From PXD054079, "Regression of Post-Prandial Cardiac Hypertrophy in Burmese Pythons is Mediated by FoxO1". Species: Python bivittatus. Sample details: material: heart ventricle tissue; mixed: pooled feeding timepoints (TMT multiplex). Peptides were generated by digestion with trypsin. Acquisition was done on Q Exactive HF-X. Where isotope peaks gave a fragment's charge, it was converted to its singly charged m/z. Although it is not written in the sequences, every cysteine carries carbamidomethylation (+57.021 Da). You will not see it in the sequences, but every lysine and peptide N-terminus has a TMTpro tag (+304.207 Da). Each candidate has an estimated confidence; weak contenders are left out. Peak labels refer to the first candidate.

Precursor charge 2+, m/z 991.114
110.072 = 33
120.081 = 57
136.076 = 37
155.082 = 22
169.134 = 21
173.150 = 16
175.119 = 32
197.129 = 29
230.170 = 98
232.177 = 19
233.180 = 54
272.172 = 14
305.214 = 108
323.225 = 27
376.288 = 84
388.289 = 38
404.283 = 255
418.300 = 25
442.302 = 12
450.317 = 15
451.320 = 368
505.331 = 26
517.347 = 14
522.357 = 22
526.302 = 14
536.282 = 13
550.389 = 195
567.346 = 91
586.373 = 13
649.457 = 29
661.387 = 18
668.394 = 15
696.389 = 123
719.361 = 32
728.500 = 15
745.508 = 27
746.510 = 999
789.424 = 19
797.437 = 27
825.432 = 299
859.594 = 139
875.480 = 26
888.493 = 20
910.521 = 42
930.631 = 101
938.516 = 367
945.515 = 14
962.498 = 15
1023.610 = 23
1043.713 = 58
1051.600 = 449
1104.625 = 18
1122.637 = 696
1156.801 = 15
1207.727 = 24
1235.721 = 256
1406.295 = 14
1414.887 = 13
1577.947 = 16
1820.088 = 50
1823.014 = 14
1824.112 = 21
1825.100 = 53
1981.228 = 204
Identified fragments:
imm(Y): 136.08
PV-CO internal: 169.13
PV internal: 197.13
whole tag: 305.21
a1+: 376.29
b1+: 404.28
y1+: 451.32
y7++: 522.36
y2+: 550.39
b2+: 567.35
y3+: 649.46
a3+: 668.39
b3+: 696.39
y4-H2O+: 728.50
y4+: 746.51
a4+: 797.44
b4+: 825.43
y5+: 859.59
a5+: 910.52
y6+: 930.63
b5+: 938.52
a6+: 1023.61
y7+: 1043.71
b6+: 1051.60
b7-H2O+: 1104.63
b7+: 1122.64
y8+: 1156.80
a8+: 1207.73
b8+: 1235.72
y10+: 1414.89
y11+: 1577.95
p+: 1981.23
Best hit: VYEELLAIPVVK (prob. 0.99)
Explained intensity: 86% | Bond coverage: 11 of 11 | Protein: Bifunctional glutamate/proline--tRNA ligase (EPRS, A0A9F5IZ24) | Protein positions: 1216-1227 | Organism: Python bivittatus | Measured neutral mass: 1980.213 Da | Order taken from the database: none